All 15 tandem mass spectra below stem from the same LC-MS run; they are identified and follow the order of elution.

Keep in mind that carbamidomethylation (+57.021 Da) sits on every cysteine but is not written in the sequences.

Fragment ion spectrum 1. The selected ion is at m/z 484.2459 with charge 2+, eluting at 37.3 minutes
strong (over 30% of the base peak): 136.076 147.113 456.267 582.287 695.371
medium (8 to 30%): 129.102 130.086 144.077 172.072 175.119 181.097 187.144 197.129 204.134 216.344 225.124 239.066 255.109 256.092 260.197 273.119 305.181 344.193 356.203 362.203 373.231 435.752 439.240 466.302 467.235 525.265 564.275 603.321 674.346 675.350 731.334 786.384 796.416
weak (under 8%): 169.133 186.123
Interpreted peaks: y1+ 147.113, y2+ 204.134, y3+ 305.181, y4+ 362.203, y5+ 525.265, y6+ 582.287, y7+ 695.371, y8+ 796.416, b2+ 172.072, b3+ 273.119, y1-H2O+ 129.102, y1-NH3+ 130.086, y2-H2O+ 186.123, y4-H2O+ 344.193, y6-H2O+ 564.275, b3-H2O+ 255.109, b3-NH3+ 256.092, a2+ 144.077, imm. Y 136.076
Proposed peptide: NGTIGYGTGK - very strong, 99%
Formula: C41H66N12O15; Backbone bonds with an ion: 8 of 9

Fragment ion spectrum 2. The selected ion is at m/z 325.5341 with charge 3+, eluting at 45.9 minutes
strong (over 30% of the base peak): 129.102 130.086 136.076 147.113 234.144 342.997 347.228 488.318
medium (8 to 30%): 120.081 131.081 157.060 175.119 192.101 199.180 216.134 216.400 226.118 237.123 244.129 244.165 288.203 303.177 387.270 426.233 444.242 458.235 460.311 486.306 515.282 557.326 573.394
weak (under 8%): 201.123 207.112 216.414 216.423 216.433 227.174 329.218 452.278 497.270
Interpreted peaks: y1+ 147.113, y2+ 234.144, y3+ 347.228, y4+ 460.311, y5+ 573.394, y8++ 452.278, b5+ 515.282, y1-H2O+ 129.102, y1-NH3+ 130.086, y2-H2O+ 216.134, y3-H2O+ 329.218, b5-H2O+ 497.270, a2+ 131.081, internal-SDKL 444.242
Proposed peptide: ASDKLIISK - very strong, 99%
Formula: C43H79N11O14; Backbone bonds with an ion: 6 of 8

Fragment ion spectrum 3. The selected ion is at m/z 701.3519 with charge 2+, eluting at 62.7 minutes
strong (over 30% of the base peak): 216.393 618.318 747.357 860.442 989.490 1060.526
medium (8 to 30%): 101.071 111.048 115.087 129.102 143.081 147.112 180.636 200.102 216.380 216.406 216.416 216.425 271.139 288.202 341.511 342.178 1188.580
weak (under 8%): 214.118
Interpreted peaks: y5+ 618.318, y6+ 747.357, y7+ 860.442, y8+ 989.490, y9+ 1060.526, y10+ 1188.580, b2+ 143.081, b3+ 214.118, b4+ 342.178, a2+ 115.087, internal-AQ 200.102, internal-AAQ 271.139, imm. Q 101.071
Proposed peptide: AAAQAELEQEVSR - very strong, 99%
Formula: C57H96N18O23; Backbone bonds with an ion: 7 of 12

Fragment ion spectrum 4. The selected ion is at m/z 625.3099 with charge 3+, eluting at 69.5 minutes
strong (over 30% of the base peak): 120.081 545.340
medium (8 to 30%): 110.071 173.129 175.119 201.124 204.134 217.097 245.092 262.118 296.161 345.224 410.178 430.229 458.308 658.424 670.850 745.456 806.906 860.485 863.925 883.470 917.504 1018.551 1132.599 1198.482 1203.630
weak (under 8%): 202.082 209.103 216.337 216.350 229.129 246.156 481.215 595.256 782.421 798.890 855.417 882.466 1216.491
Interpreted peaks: y1+ 175.119, y2+ 246.156, y3+ 345.224, y4+ 458.308, y5+ 545.340, y6+ 658.424, y7+ 745.456, y8+ 860.485, y9+ 917.504, y10+ 1018.551, y11+ 1132.599, y12+ 1203.630, y13++ 670.850, y16++ 806.906, y17++ 863.925, b2+ 262.118, b12+ 1216.491, y2-NH3+ 229.129, y17-NH3++ 855.417, b2-NH3+ 245.092, b12-H2O+ 1198.482, internal-SL-CO 173.129, internal-SL 201.124, internal-NS 202.082, internal-AH 209.103, internal-SNAH 410.178, imm. H 110.071, imm. F 120.081
Proposed peptide: FNSNAHANTGDSLSIVAR - very strong, 99%
Formula: C78H124N26O28; Backbone bonds with an ion: 15 of 17

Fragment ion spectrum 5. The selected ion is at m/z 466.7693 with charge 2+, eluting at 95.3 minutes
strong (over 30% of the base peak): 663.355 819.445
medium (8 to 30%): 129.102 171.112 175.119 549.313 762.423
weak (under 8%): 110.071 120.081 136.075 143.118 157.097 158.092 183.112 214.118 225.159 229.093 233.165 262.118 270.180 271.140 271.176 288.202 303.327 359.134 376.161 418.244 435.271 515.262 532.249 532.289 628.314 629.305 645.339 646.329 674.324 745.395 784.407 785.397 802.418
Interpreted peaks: y1+ 175.119, y2+ 288.202, y3+ 435.271, y4+ 549.313, y5+ 663.355, y6+ 762.423, y7+ 819.445, b2+ 171.112, b3+ 270.180, b6+ 645.339, y1-NH3+ 158.092, y2-NH3+ 271.176, y3-NH3+ 418.244, y4-NH3+ 532.289, y5-NH3+ 646.329, y6-NH3+ 745.395, y7-NH3+ 802.418, b6-NH3+ 628.314, a2+ 143.118, internal-GV-CO 129.102, internal-GV 157.097, internal-VN 214.118, internal-NN 229.093, internal-NF 262.118, internal-GVN 271.140, internal-NNF 376.161, imm. F 120.081
Proposed peptide: IGVNNFIR - very strong, 99%
Formula: C42H69N13O11; Backbone bonds with an ion: 7 of 7

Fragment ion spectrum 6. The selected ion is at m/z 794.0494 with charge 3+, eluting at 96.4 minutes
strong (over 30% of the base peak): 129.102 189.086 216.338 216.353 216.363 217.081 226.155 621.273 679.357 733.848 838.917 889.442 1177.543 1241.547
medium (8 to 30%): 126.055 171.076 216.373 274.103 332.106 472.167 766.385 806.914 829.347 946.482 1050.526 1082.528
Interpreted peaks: y7+ 829.347, y11+ 1241.547, y11++ 621.273, y13++ 733.848, y15++ 838.917, y16++ 889.442, y20++ 1082.528, b2+ 217.081, b3+ 332.106, y11-CH4SO+ 1177.543, y15-CH4SO++ 806.914, y20-CH4SO++ 1050.526, b5-H2O+ 472.167, a2+ 189.086, internal-PK 226.155, internal-DGT 274.103
Proposed peptide: SEDGTLTPLPKPSIDTGM(+15.99)GYER - strong, 90%
Formula: C101H162N26O38S; Backbone bonds with an ion: 7 of 21

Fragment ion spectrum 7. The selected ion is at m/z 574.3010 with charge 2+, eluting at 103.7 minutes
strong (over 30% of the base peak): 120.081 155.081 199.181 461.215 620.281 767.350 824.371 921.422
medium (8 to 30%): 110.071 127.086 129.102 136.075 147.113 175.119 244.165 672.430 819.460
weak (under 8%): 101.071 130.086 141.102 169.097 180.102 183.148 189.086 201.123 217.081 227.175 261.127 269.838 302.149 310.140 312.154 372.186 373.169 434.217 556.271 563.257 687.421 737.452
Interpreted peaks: y1+ 175.119, y3+ 434.217, y4+ 563.257, y5+ 620.281, y6+ 767.350, y7+ 824.371, y8+ 921.422, y8++ 461.215, b2+ 227.175, a2+ 199.181, internal-PG-CO 127.086, internal-PG 155.081, internal-PGF 302.149, imm. Q 101.071, imm. F 120.081
Proposed peptide: LLPGFGEQMR - very strong, 99%
Formula: C51H82N14O14S; Backbone bonds with an ion: 7 of 9

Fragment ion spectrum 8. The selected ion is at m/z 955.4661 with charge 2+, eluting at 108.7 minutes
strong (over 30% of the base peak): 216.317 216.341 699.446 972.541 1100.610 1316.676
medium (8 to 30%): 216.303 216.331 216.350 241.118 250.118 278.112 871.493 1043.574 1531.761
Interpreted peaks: y7+ 699.446, y9+ 871.493, y10+ 972.541, y11+ 1043.574, y12+ 1100.610, y14+ 1316.676, y16+ 1531.761, b2+ 278.112, a2+ 250.118
Proposed peptide: NYTTNSEGATGDGIAAVLR - strong, 90%
Formula: C79H128N24O31; Backbone bonds with an ion: 8 of 18

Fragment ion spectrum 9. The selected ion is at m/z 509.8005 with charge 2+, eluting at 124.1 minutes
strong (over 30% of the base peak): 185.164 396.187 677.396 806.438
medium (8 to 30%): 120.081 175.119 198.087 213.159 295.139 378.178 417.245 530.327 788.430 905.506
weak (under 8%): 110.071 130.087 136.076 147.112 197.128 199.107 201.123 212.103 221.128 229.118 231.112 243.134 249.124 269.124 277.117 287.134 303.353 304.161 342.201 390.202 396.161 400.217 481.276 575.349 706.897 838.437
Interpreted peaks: y1+ 175.119, y2+ 304.161, y3+ 417.245, y4+ 530.327, y5+ 677.396, y6+ 806.438, y7+ 905.506, b2+ 213.159, b3+ 342.201, y2-NH3+ 287.134, y3-NH3+ 400.217, y6-H2O+ 788.430, a2+ 185.164, internal-VE-CO 201.123, internal-VE 229.118, internal-LE 243.134, internal-EF-CO 249.124, internal-EF 277.117, internal-EFI 390.202, imm. F 120.081
Proposed peptide: LVEFILER - very strong, 99%
Formula: C48H79N11O13; Backbone bonds with an ion: 7 of 7

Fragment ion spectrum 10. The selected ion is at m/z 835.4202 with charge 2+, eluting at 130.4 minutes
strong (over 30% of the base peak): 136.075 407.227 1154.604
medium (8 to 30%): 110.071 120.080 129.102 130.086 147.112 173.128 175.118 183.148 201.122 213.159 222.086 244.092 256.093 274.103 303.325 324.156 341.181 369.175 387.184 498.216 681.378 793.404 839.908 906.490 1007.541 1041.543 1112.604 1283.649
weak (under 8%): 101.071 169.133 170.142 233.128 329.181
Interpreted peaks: y1+ 147.112, y3+ 407.227, y7+ 793.404, y8+ 906.490, y9+ 1007.541, y10+ 1154.604, y11+ 1283.649, b3+ 274.103, b4+ 387.184, y1-H2O+ 129.102, y1-NH3+ 130.086, b3-H2O+ 256.093, b4-H2O+ 369.175, b5-H2O+ 498.216, internal-SL-CO 173.128, internal-SL 201.122, imm. F 120.080, imm. Y 136.075
Proposed peptide: EGSLEFTIGESIPYK - very strong, 99%
Formula: C76H116N16O26; Backbone bonds with an ion: 8 of 14

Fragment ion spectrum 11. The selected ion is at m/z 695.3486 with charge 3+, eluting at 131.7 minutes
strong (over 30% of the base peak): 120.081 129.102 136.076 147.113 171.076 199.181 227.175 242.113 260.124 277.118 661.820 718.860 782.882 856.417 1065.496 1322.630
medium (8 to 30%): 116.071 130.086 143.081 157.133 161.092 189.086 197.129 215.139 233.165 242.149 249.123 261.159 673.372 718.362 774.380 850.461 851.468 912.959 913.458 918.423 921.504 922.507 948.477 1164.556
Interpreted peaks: y1+ 147.113, y7+ 918.423, y8+ 1065.496, y12++ 718.362, y13++ 782.882, y14++ 856.417, y15++ 912.959, y16++ 948.477, b2+ 189.086, b3+ 260.124, y1-H2O+ 129.102, y1-NH3+ 130.086, b2-H2O+ 171.076, b3-H2O+ 242.113, a2+ 161.092, internal-TI-H2O 197.129, internal-TI 215.139, internal-LF-CO 233.165, internal-FE-CO 249.123, internal-LF 261.159, internal-FE 277.118, imm. F 120.081, y12++ M+1 718.860, y15++ M+1 913.458
Proposed peptide: STALFEVGTIFNENREEK - strong, 90%
Formula: C91H142N24O32; Backbone bonds with an ion: 8 of 17

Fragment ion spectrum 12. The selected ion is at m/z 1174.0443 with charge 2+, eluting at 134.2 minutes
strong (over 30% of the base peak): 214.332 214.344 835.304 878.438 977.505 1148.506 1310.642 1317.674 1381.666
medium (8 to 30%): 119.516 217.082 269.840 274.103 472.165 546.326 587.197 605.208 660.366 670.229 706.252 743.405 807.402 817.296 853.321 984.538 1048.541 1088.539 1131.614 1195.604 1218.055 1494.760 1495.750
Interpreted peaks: y5+ 546.326, y6+ 660.366, y7+ 807.402, y8+ 878.438, y9+ 977.505, y10+ 1048.541, y11+ 1195.604, y12+ 1310.642, y13+ 1381.666, y14+ 1494.760, b3+ 274.103, b6+ 605.208, b7+ 706.252, b8+ 853.321, y7-CH4SO+ 743.405, y11-CH4SO+ 1131.614, y13-CH4SO+ 1317.674, b5-H2O+ 472.165, b6-H2O+ 587.197, b8-H2O+ 835.304, internal-ES 217.082
Proposed peptide: SGESEDTFIADFAVAM(+15.99)NTGQIK - very strong, 99%
Formula: C100H155N25O38S; Backbone bonds with an ion: 13 of 21

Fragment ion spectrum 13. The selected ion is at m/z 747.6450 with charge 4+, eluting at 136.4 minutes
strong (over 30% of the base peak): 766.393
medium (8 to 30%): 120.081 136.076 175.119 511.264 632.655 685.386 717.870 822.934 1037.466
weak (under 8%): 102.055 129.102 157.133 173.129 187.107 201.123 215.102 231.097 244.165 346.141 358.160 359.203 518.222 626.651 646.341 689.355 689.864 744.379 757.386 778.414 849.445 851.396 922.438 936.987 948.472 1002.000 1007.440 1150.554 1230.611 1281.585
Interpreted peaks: y1+ 175.119, y13++ 689.355, y14++ 717.870, y15++ 766.393, y15+++ 511.264, y16++ 822.934, y18++ 936.987, b2+ 187.107, b11+ 1230.611, y15-H2O++ 757.386, internal-SL-CO 173.129, internal-SL 201.123, internal-ET 231.097, internal-IED 358.160, imm. E 102.055
Proposed peptide: VSLEIETTIEDILPGSGTSADRPTTTKR - strong, 90%
Formula: C126H215N35O48; Backbone bonds with an ion: 8 of 27

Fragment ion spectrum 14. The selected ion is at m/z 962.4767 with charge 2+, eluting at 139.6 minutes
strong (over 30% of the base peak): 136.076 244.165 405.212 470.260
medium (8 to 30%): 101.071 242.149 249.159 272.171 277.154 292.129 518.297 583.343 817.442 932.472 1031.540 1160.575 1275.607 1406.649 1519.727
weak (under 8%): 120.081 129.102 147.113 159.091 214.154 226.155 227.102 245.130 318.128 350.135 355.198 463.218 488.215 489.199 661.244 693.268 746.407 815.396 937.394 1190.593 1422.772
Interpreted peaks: y1+ 147.113, y2+ 244.165, y4+ 470.260, y5+ 583.343, y6+ 746.407, y7+ 817.442, y8+ 932.472, y9+ 1031.540, y10+ 1160.575, y11+ 1275.607, y12+ 1406.649, y13+ 1519.727, b2+ 277.154, b3+ 405.212, b4+ 518.297, y1-H2O+ 129.102, y2-H2O+ 226.155, y3-H2O+ 355.198, y14-H2O++ 815.396, a2+ 249.159, internal-QL-CO 214.154, internal-PE 227.102, internal-QL 242.149, internal-LM 245.130, internal-YQ 292.129, internal-DAY 350.135, internal-DAYI 463.218, internal-QLMD 488.215, internal-LMDE 489.199, imm. Q 101.071, imm. Y 136.076
Proposed peptide: IYQLMDEVDAYIPEPK - very strong, 99%
Formula: C88H134N18O28S; Backbone bonds with an ion: 13 of 15

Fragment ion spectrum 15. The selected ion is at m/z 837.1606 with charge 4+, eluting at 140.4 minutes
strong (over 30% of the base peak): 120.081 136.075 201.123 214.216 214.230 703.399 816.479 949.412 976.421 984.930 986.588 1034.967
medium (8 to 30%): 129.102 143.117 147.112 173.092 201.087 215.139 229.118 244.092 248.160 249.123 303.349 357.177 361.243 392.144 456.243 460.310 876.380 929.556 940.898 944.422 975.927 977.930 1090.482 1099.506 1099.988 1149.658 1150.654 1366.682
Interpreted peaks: y1+ 147.112, y2+ 248.160, y3+ 361.243, y4+ 460.310, y6+ 703.399, y7+ 816.479, y8+ 929.556, y9+ 986.588, y10+ 1149.658, b16++ 949.412, b17++ 984.930, y1-H2O+ 129.102, b15-NH3++ 876.380, b16-NH3++ 940.898, b17-H2O++ 975.927, b17-NH3++ 976.421, b19-NH3++ 1090.482, internal-AE-CO 173.092, internal-AE 201.087, internal-VE-CO 201.123, internal-LT 215.139, internal-VE 229.118, internal-DQ 244.092, internal-IDQ 357.177, internal-IDQV 456.243, imm. F 120.081, imm. Y 136.075, y10+ M+1 1150.654
Proposed peptide: QLEKDTERDNFM(+15.99)SSAEAVEYGLIDQVLTK - strong, 90%
Formula: C143H229N37O53S; Backbone bonds with an ion: 11 of 28

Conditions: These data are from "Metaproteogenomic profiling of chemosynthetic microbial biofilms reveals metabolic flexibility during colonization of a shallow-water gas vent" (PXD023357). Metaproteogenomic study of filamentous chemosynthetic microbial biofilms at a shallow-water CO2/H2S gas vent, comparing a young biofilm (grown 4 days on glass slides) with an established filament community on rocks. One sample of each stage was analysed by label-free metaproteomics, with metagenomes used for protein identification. Proteins extracted in Laemmli buffer with DTT, sonication, 95 °C, then urea; SDS-PAGE in-gel tryptic digest; label-free nanoLC-MS/MS on C18 with Q Exactive HF, data-dependent top-20 HCD; X!Tandem search against metagenomes. Experimental condition: organism: microbial mat metagenome (Epsilon- and Gammaproteobacteria); material: filamentous microbial biofilm; setting: shallow-water marine gas vent, about 3 m depth; extract: total protein, Laemmli buffer and urea, in-gel trypsin digest; method: label-free nanoLC-MS/MS, C18, Q Exactive HF, data-dependent acquisition. Proteins were subjected to digestion with trypsin.